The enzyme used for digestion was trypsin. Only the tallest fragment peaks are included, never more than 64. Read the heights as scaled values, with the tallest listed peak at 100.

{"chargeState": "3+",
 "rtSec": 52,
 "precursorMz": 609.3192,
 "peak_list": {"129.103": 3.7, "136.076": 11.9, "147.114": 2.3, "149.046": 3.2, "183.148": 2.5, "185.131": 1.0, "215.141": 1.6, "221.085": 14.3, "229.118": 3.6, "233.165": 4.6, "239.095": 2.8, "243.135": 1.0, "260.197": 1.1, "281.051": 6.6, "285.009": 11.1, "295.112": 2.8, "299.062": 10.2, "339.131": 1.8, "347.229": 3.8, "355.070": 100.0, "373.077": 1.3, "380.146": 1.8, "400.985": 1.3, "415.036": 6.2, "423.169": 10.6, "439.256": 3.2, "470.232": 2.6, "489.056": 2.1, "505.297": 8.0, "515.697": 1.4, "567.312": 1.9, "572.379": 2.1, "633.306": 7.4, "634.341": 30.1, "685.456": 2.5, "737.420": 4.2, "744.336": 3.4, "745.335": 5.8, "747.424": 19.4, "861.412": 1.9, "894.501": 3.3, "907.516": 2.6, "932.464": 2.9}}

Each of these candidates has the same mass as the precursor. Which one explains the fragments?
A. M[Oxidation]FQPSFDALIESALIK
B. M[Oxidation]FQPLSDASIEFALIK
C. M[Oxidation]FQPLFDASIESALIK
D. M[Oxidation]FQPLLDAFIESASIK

Option D.

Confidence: secure, 99%
Peaks accounted for: 129.10: y1-H2O, 147.11: y1, 260.20: y2, 295.11: b2, 347.23: y3, 423.17: b3, 439.26: int. PLLD, 505.30: y5, 633.31: b5, 634.34: y6, 747.42: y7, 861.41: b7, 894.50: y8, 932.46: b8